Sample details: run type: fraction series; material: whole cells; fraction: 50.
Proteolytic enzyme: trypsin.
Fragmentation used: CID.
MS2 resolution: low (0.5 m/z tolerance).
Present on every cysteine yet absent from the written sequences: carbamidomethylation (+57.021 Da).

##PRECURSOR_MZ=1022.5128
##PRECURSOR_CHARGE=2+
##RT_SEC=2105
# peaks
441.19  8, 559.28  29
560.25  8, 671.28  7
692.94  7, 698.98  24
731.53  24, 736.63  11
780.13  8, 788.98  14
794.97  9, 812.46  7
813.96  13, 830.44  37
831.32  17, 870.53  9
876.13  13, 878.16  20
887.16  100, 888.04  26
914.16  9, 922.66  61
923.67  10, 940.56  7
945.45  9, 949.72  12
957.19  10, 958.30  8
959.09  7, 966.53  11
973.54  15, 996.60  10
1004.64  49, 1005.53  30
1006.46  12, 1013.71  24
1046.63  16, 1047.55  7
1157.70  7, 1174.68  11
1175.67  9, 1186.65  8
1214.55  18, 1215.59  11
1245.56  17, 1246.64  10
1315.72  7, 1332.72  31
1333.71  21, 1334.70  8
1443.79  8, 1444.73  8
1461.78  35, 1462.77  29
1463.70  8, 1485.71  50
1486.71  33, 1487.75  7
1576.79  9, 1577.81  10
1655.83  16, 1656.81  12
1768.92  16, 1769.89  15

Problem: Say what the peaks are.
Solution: 559.28 y5, 830.44 y7, 945.45 y8, 1046.63 y9, 1174.68 y10, 1245.56 y11, 1332.72 y12, 1461.78 y13, 731.53 y13(2+), 1576.79 y14, 788.98 y14(2+), 887.16 y16(2+), 922.66 y17(2+), 870.53 b9, 1214.55 b12, 1485.71 b14, 1655.83 b16, 1768.92 b17, 949.72 b18(2+), 812.46 y7-18, 1157.70 y10-17, 1315.72 y12-17, 1443.79 y13-18, 780.13 y14-18(2+), 878.16 y16-18(2+), 957.19 y18-18(2+), 940.56 b18-18(2+), 1186.65 a12, 1013.71 parent-18(2+), 560.25 y5 M+1, 831.32 y7 M+1, 1047.55 y9 M+1, 1175.67 y10 M+1, 1215.59 b12 M+1, 1246.64 y11 M+1, 1333.71 y12 M+1, 1462.77 y13 M+1, 1486.71 b14 M+1, 1577.81 y14 M+1, 1656.81 b16 M+1, 1769.89 b17 M+1

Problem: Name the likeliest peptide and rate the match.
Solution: LSAPVDESAQTDRDGLLEK
Probability correct: 0.99
Close rivals: none found